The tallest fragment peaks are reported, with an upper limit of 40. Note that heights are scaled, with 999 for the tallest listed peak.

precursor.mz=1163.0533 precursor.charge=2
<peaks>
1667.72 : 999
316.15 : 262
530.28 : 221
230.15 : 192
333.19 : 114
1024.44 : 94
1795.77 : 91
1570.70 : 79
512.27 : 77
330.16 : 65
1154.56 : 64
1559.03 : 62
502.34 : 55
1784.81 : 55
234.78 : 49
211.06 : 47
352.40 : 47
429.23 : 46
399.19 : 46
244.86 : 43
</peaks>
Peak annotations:
333.19  y3 +SAR
1024.44  y10
1667.72  y15
316.15  b3 +SLD
429.23  b4 +L
530.28  b5 +T
512.27  b5-H2O
1154.56  p-NH3²⁺
230.15  int. TK
330.16  int. DLT
Assignment: SLDLTKPSSWWSSATETDSAR, 90%
Modified residues: none | Mass error: -0.0 ppm | Intensity explained: 79% | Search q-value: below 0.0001 | Source protein: Amidase enhancer (lytB, Q02113) | Protein positions: 547-567 | Protein's organism: Bacillus subtilis | Residues the ladder does not order: S1-D3, P7-W11, S12-D18, S19-R21

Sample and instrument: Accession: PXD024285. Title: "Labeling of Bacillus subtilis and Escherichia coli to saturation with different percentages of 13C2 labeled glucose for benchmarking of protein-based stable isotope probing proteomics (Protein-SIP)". The study covers Escherichia coli and Bacillus subtilis subsp. subtilis 6051-HGW. Sample details: strain: ATCC 6051; material: cells; medium: Bacillus minimal medium with glucose; treatment: glucose-2-13C labeling; dose: 0% 13C2 glucose (natural abundance). Enzymatic digestion was performed using trypsin. Instrument used: Q Exactive Plus. Fragmentation used: HCD.